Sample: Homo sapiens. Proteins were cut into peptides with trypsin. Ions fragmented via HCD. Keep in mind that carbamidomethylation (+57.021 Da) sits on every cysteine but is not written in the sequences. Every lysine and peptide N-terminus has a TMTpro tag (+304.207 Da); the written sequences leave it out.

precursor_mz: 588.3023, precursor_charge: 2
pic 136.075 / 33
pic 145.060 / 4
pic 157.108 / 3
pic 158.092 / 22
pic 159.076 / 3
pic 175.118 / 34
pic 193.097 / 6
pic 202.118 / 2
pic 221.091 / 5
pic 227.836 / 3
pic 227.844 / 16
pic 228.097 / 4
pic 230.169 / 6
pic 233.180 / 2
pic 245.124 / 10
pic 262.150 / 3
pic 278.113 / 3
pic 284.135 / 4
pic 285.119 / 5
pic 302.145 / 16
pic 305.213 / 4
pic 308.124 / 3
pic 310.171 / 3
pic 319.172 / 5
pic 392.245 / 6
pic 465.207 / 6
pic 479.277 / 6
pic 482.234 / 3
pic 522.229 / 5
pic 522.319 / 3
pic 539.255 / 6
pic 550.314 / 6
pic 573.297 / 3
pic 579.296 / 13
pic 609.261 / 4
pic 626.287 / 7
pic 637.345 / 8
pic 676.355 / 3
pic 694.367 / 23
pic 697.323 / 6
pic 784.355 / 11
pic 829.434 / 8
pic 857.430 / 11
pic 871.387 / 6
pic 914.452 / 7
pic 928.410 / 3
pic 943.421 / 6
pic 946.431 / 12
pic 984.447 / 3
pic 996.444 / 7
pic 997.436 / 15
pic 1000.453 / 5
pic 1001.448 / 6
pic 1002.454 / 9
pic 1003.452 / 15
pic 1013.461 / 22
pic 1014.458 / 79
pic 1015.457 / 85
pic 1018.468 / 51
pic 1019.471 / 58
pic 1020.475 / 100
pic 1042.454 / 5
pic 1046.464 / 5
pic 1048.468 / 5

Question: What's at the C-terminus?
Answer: Arginine (R).

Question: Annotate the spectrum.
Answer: 175.118 -> y1, 262.150 -> y2, 319.172 -> y3, 482.234 -> y4, 539.255 -> y5, 626.287 -> y6, 697.323 -> y7, 784.355 -> y8, 392.245 -> b1, 479.277 -> b2, 550.314 -> b3, 637.345 -> b4, 694.367 -> b5, 857.430 -> b6, 914.452 -> b7, 157.108 -> y1-H2O, 158.092 -> y1-NH3, 245.124 -> y2-NH3, 302.145 -> y3-NH3, 465.207 -> y4-NH3, 522.229 -> y5-NH3, 609.261 -> y6-NH3, 676.355 -> b5-H2O, 522.319 -> a3, 829.434 -> a6, 579.296 -> parent-H2O++, 278.113 -> int. GYG, 308.124 -> int. SGY, 136.075 -> immonium Y, 305.213 -> tag ion

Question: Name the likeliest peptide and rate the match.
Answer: SSASGYGSR
Estimated probability: 99%

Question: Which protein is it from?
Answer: SAFB-like transcription modulator (SLTM, Q9NWH9), residues 922 to 930.

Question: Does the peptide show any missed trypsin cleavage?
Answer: No, none.